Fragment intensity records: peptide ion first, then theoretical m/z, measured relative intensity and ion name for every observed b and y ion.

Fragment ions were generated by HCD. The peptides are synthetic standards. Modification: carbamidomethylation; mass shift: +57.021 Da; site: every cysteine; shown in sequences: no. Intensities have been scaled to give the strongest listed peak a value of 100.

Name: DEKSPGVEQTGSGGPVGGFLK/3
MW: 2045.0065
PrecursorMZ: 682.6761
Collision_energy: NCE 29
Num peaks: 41
147.113 15 y1
245.077 22 b2
260.197 10 y2
261.158 5 y5(2+)
279.132 3 b5(2+)
357.177 4 b7(2+)
359.218 31 y7(2+)
373.172 13 b3
387.729 7 y8(2+)
407.265 5 y3
421.698 17 b8(2+)
459.756 4 y10(2+)
460.204 27 b4
464.287 10 y4
485.727 12 b9(2+)
521.308 51 y5
536.251 14 b10(2+)
538.790 7 y12(2+)
557.257 4 b5
564.762 4 b11(2+)
602.820 3 y13(2+)
608.278 3 b12(2+)
614.278 18 b6
620.377 8 y6
713.346 56 b7
717.429 50 y7
774.451 40 y8
793.912 15 y17(2+)
831.472 74 y9
837.428 3 y18(2+)
842.389 30 b8
901.476 7 y19(2+)
918.504 49 y10
970.448 15 b9
975.526 100 y11
1071.495 3 b10
1076.573 48 y12
1128.517 4 b11
1204.632 6 y13
1329.592 3 b14
1333.675 3 y14

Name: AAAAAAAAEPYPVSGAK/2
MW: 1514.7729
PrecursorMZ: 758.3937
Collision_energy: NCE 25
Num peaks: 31
143.081 5 b2
147.113 2 y1
214.119 26 b3
218.150 1 y2
275.171 4 y3
285.156 48 b4
356.193 65 b5
362.203 10 y4
427.230 71 b6
461.272 1 y5
474.245 1 y9(2+)
498.267 56 b7
545.282 1 y11(2+)
558.325 22 y6
569.304 26 b8
580.801 1 y12(2+)
616.320 2 y13(2+)
687.357 1 y15(2+)
698.347 24 b9
721.388 3 y7
722.875 1 y16(2+)
795.400 1 b10
818.441 100 y8
947.483 43 y9
1018.520 64 y10
1089.557 54 y11
1154.584 1 b13
1160.595 40 y12
1231.632 18 y13
1302.669 2 y14
1369.675 1 b16

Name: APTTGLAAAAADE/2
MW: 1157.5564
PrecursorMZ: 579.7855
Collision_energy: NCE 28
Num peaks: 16
148.060 71 y1
169.097 5 b2
263.087 100 y2
334.124 16 y3
371.193 7 b4
405.162 10 y4
428.214 2 b5
476.199 5 y5
541.298 20 b6
547.236 3 y6
612.335 27 b7
683.372 36 b8
754.409 49 b9
825.446 47 b10
896.484 14 b11
1011.511 17 b12

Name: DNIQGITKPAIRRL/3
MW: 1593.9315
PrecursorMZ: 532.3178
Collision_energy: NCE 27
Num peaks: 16
132.102 1 y1
230.077 60 b2
288.203 1 y2
343.161 16 b3
363.243 3 y6(2+)
427.290 2 y7(2+)
471.220 3 b4
477.814 15 y8(2+)
528.241 2 b5
534.356 10 y9(2+)
562.867 100 y10(2+)
626.896 97 y11(2+)
641.325 1 b6
683.438 23 y12(2+)
732.426 1 b13(2+)
740.460 1 y13(2+)

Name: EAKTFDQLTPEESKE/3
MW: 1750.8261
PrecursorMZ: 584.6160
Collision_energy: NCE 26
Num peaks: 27
148.060 5 y1
201.087 1 b2
276.155 4 y2
311.140 1 y5(2+)
329.182 1 b3
359.666 81 y6(2+)
363.187 7 y3
410.190 21 y7(2+)
410.695 15 b7(2+)
430.230 1 b4
466.732 1 y8(2+)
467.237 8 b8(2+)
492.230 7 y4
517.761 16 b9(2+)
577.298 1 b5
588.275 1 y10(2+)
621.273 5 y5
692.325 4 b6
695.330 1 b12(2+)
718.325 100 y6
776.380 1 y13(2+)
811.899 1 y14(2+)
819.373 21 y7
820.384 25 b7
932.457 3 y8
933.468 8 b8
1034.515 4 b9

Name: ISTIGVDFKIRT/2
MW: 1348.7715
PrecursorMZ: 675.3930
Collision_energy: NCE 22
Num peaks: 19
120.066 27 y1
201.123 42 b2
276.167 12 y2
302.171 9 b3
389.251 11 y3
415.255 14 b4
468.269 12 y8(2+)
472.277 7 b5
517.346 7 y4
524.811 22 y9(2+)
575.335 74 y10(2+)
618.851 64 y11(2+)
664.414 28 y5
686.372 15 b7
779.441 50 y6
878.509 16 y7
935.531 100 y8
1048.615 17 y9
1149.663 33 y10

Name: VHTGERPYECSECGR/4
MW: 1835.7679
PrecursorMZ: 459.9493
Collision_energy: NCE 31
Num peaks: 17
175.119 10 y1
196.589 4 y3(2+)
232.140 25 y2
237.135 45 b2
338.182 7 b3
340.677 2 b6(2+)
392.171 100 y3
470.735 20 b8(2+)
521.214 25 y4
524.246 2 b5
535.257 28 b9(2+)
608.246 15 y5
615.272 9 b10(2+)
658.788 4 b11(2+)
680.347 2 b6
768.276 1 y6
1069.506 1 b9

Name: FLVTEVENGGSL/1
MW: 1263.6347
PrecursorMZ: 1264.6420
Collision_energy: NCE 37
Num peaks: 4
261.160 100 b2
360.228 26 b3
461.276 14 b4
590.318 9 b5

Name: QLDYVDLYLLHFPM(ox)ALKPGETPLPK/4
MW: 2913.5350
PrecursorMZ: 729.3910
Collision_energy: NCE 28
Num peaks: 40
147.113 2 y1
242.150 59 b2
244.166 20 y2
357.177 20 b3
419.737 10 y8(2+)
454.302 3 y4
483.785 2 y9(2+)
520.240 4 b4
555.350 3 y5
560.304 5 y15(3+)
597.999 2 y16(3+)
619.309 2 b5
635.694 3 y17(3+)
687.359 2 b11(2+)
690.048 6 y18(3+)
697.889 10 y13(2+)
725.383 23 b18(3+)
727.743 10 y19(3+)
734.336 2 b6
741.414 2 y7
766.085 17 y20(3+)
771.423 9 y14(2+)
799.108 17 y21(3+)
838.467 29 y8
839.953 16 y15(2+)
847.420 2 b7
853.462 18 y22(3+)
891.805 100 y23(3+)
896.495 11 y16(2+)
918.455 2 b15(2+)
929.499 23 y24(3+)
953.037 8 y17(2+)
966.562 3 y9
1010.483 2 b8
1034.569 7 y18(2+)
1091.111 2 y19(2+)
1148.624 6 y20(2+)
1198.158 3 y21(2+)
1279.654 2 b22(2+)
1394.771 2 y13